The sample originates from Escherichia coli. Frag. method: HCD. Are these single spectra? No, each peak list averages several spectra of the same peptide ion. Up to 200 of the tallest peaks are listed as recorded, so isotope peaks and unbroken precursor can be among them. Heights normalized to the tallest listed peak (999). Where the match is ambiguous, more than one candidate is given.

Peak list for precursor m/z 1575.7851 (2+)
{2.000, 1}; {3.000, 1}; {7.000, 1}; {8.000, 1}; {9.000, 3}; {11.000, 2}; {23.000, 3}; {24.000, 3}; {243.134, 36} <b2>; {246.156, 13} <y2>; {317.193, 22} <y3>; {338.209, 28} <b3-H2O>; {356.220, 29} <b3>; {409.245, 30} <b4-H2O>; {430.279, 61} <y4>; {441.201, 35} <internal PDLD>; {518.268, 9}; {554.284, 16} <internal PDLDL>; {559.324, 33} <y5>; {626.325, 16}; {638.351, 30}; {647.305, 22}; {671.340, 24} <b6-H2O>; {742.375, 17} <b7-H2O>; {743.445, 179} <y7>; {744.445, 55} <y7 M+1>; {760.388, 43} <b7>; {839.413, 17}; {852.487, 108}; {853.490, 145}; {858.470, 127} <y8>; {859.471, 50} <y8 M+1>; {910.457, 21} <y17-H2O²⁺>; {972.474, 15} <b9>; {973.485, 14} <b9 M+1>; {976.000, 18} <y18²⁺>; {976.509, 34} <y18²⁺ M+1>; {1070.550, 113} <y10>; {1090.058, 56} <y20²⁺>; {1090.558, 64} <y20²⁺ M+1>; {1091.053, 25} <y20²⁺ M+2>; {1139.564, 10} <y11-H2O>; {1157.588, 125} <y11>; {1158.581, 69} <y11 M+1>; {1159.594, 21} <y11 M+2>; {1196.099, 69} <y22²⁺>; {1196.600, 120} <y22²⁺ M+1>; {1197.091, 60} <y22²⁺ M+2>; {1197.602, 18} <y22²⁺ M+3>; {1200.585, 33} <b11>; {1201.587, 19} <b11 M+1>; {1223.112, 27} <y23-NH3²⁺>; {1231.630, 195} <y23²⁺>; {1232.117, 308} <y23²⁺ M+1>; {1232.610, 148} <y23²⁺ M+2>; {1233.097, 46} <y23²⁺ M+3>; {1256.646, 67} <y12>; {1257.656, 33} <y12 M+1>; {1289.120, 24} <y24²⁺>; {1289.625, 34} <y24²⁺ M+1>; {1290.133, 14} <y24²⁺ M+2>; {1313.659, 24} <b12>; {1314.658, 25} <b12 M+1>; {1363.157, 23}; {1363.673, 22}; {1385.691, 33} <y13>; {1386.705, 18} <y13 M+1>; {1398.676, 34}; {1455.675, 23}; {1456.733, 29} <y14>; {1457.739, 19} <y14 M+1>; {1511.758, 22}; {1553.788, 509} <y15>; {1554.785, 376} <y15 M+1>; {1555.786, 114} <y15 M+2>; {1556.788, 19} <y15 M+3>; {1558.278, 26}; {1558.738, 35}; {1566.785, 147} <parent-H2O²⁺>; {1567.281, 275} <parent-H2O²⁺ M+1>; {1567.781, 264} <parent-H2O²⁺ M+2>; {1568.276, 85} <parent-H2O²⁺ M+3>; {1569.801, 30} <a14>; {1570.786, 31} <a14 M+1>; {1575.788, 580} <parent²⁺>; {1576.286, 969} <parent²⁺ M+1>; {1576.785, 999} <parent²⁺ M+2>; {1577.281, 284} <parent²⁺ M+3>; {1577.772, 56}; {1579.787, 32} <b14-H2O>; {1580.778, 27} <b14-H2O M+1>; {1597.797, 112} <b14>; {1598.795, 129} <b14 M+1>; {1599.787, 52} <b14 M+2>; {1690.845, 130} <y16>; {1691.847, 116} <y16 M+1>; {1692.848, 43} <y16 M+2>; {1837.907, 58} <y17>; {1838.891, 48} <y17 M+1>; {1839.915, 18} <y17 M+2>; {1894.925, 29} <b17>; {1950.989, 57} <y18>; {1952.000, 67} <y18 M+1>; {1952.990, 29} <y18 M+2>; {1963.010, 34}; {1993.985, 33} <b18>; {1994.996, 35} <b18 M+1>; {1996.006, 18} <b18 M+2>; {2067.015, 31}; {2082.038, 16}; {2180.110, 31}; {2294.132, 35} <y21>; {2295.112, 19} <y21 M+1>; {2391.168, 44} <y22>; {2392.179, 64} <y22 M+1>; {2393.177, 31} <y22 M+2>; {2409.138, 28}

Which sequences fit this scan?
1. ELLAFDAPDLDLFHPAEVSPDDAIELAAR | secure, 99%

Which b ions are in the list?
b2, b3, b7, b9, b11, b12, b14, b17 and b18.

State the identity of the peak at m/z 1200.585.
m/z 1200.585 is identified as b11, representing the first 11 residues (ELLAFDAPDLD), charge 1+.